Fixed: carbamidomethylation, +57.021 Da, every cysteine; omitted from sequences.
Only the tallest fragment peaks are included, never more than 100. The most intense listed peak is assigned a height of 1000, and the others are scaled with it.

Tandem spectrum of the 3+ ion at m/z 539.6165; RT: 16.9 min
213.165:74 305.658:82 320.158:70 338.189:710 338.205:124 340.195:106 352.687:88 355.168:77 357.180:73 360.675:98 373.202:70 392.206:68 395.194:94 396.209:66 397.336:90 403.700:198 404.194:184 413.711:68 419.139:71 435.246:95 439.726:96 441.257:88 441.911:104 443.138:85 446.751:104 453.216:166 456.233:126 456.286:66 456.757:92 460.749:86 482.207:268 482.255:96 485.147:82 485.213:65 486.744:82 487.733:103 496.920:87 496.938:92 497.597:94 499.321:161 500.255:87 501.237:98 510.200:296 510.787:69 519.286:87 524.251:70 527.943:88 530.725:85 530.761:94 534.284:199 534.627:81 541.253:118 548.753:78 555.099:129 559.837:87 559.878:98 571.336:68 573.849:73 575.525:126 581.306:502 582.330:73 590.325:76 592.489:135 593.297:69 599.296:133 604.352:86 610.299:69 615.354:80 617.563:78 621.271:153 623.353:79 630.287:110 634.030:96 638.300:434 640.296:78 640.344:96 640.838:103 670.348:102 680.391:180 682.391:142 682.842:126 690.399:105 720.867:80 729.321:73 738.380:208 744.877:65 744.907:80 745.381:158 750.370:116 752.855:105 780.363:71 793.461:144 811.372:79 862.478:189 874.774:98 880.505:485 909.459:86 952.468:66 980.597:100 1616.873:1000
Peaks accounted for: y2 (338.189); y3 (453.216); y4 (581.306); y5 (680.391); y6 (793.461); y7 (880.505); y12^2 (744.877); b4 (501.237); b5 (638.300); b11^2 (640.344); y7-18 (862.478); b3-17 (355.168); b5-17 (621.271); b6-17^2 (360.675); b7-18^2 (403.700); b7-17^2 (404.194); a5 (610.299); internal LVKD (456.286); internal NEEH (510.200)
Candidate peptides:
  KNEEHVSLVKDYR - 99%
Modified residues: none
Mass error: -2.6 ppm
Explained intensity: 32%
Backbone bonds with an ion: 9 of 12
From protein: 14-3-3-like protein G-BOX factor 14 kappa (GRF8, P48348)
Order not fixed by the main ion series: N2-E4, Y12-R13

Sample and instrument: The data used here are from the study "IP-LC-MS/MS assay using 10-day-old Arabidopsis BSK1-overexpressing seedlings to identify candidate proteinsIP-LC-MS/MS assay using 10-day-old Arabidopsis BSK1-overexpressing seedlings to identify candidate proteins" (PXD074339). The sample comes from Arabidopsis thaliana. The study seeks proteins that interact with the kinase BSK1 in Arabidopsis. Experimental condition: material: seedlings; time: 10 days; extract: anti-GFP immunoprecipitation. Digestion enzyme: trypsin. The fragmentation method was CID, and the measurements were made on timsTOF Pro.